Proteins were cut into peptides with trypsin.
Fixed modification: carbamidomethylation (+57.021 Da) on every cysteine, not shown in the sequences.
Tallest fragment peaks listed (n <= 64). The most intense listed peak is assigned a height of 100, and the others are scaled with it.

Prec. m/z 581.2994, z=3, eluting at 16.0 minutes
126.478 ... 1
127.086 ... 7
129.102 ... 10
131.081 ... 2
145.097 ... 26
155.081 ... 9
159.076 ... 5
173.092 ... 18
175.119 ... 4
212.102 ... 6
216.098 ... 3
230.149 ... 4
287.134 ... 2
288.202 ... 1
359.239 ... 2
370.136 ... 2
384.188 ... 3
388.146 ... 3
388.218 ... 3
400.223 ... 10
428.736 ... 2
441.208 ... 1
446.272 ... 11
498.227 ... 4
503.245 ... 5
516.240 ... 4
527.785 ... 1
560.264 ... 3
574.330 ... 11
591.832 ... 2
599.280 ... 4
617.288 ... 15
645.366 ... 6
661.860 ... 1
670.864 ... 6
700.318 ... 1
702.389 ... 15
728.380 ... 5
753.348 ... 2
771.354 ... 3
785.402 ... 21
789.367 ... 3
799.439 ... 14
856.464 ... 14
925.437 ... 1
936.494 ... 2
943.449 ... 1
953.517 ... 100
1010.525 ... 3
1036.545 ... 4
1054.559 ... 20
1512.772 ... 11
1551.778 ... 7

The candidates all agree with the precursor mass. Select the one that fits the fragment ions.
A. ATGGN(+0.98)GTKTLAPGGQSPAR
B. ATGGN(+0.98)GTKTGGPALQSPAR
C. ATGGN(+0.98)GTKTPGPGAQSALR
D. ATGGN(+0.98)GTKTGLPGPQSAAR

C - ATGGN(+0.98)GTKTPGPGAQSALR. b and y ions that find a matching peak: 12 for A, 12 for B, 23 for C and 12 for D.

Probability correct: 0.99
Peak labels:
175.119,y1
288.202,y2
359.239,y3
446.272,y4
574.330,y5
645.366,y6
702.389,y7
799.439,y8
400.223,y8++
856.464,y9
428.736,y9++
953.517,y10
1054.559,y11
527.785,y11++
591.832,y12++
670.864,y14++
728.380,y15++
1512.772,y16
785.402,y17++
173.092,b2
287.134,b4
789.367,b9
943.449,b11
936.494,y10-NH3
1036.545,y11-H2O
661.860,y14-H2O++
1551.778,y17-H2O
155.081,b2-H2O
212.102,b3-H2O
771.354,b9-H2O
925.437,b11-H2O
145.097,a2
131.081,int(TG-CO)
159.076,int(TG)
216.098,int(QS)
230.149,int(TK)
388.218,int(GTKT)
441.208,int(PGAQS)